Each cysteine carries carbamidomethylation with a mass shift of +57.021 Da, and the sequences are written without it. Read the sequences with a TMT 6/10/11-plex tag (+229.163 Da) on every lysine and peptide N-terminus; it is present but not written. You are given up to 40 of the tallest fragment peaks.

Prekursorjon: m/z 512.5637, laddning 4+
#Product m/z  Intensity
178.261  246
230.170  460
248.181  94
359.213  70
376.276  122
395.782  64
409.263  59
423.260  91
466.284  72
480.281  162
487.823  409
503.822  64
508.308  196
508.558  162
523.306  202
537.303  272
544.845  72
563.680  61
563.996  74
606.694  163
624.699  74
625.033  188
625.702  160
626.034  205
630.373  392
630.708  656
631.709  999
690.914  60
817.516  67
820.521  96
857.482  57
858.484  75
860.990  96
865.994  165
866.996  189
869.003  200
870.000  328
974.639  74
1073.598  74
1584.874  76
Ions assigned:
ion	m/z
cleaved tag	230.170
y5 2+	487.823
b5 2+	537.303
p-NH3 4+	508.308
p-NH3 4+ isotope	508.558
b4 2+	480.281
y1	376.276
b3 2+	423.260
b5	1073.598
y5	974.639
y6 2+	544.845
b1	359.213
a3	817.516
y3 2+	395.782
y9 3+	563.680
Sequence: EKENNPSGKK
Est. probability: 0.99
Chemical formula: C78[13C]16H159N19[15N]4O26 | Mass error: +0.6 ppm | Share of listed intensity explained: 32% | Bonds covered: 6 of 9 | Measured neutral mass: 2046.226 Da | Stretches of unproven order: K2-E3, P6-S7, G8-K9

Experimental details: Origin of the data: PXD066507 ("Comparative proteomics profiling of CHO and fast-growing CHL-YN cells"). The sample was sourced from Cricetulus griseus. Sample details: tmt channels: CHO-K1-IgG cells, CHL-YN-IgG cells, lung tissue (triplicates); fraction: 12. Enzymatic digestion was performed using trypsin. MS/MS on Orbitrap Fusion Lumos, fragmentation by HCD.